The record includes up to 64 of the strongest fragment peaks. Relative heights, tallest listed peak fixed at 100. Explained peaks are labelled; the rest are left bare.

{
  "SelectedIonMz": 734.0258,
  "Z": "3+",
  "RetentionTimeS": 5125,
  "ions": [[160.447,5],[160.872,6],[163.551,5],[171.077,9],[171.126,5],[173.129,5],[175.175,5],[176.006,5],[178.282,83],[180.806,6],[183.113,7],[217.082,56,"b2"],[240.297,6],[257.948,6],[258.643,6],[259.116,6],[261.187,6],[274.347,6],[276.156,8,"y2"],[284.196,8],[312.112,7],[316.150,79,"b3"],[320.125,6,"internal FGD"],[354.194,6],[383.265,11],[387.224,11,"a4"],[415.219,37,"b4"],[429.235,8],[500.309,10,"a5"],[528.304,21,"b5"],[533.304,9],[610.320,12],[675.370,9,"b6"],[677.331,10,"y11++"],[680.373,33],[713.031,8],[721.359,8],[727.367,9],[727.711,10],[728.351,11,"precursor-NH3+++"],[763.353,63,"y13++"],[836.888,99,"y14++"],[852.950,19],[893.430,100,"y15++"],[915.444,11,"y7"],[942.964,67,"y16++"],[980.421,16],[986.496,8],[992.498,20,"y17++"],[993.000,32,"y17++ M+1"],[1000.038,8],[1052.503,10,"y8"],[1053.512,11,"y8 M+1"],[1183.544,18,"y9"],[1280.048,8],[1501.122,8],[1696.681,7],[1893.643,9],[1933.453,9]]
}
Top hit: TDVVLFGDAVMHFDTLYEK, probability 0.99
Mods: none; Calculated monoisotopic mass: 2199.0558 Da; Mass error: -0.1 ppm; Intensity explained: 63%; Bonds covered: 10 of 18; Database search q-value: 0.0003; Protein's organism: Bacillus subtilis; Order not fixed by the main ion series: T1-D2, G7-D8, A9-V10, F13-Y17, E18-K19

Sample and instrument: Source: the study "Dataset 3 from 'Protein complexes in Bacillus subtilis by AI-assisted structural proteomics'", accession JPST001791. In terms of species, the sample is from Bacillus subtilis subsp. subtilis str. 168. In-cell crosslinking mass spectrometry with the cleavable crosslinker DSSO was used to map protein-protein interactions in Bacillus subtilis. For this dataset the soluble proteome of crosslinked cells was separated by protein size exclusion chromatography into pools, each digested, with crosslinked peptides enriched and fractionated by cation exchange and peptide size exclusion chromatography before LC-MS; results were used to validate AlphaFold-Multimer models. The sample: strain: 168; material: cells, soluble proteome; treatment: in-cell crosslinking with DSSO; extract: crosslinked peptides enriched by cation exchange and size exclusion chromatography. The protease here was trypsin. Note that the instrument was Orbitrap Fusion Lumos.